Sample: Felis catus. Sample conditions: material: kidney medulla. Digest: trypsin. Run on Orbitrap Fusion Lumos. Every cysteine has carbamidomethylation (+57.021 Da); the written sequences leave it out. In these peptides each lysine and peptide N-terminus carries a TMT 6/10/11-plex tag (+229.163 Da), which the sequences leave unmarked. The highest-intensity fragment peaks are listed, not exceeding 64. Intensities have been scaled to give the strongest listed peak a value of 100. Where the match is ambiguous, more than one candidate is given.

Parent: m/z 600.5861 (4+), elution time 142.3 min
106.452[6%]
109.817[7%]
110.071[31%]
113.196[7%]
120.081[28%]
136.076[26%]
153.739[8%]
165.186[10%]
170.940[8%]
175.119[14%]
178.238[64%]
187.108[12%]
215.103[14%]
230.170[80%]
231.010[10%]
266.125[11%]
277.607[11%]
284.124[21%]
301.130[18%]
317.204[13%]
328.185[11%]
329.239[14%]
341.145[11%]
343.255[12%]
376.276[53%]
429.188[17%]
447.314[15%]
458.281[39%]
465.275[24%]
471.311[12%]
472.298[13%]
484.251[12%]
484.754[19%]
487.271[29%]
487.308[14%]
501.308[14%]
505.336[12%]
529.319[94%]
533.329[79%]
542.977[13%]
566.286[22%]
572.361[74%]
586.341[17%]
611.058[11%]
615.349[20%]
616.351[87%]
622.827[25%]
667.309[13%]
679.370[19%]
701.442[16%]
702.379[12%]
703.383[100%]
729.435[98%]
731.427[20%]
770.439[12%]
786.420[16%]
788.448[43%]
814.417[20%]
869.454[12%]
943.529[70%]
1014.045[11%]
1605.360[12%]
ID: VTEGLVDVILYHQPDDK, firm
Molecular formula: C103[13C]8H177N23[15N]2O33
Bonds covered: 11 of 16
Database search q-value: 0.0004
Source protein: RRM domain-containing protein (HNRNPR, A0ABI8A0B9)
Location: 276-292
Precursor neutral mass: 2398.315 Da
Order not shown by the fragments: T2-G4, H12-Q13, P14-D16
Fragment matches: imm(H) = 110.07 | imm(Y) = 136.08 | cleaved tag = 230.17 | LVD internal = 328.19 | b1 = 329.24 | QPD internal = 341.15 | y1 = 376.28 | YHQ internal = 429.19 | y6++ = 484.75 | y7++ = 566.29 | b4 = 616.35 | y8++ = 622.83 | y9++ = 679.37 | a5 = 701.44 | y4 = 703.38 | b5 = 729.44 | y11++ = 786.42 | y5-NH3 = 814.42 | b7 = 943.53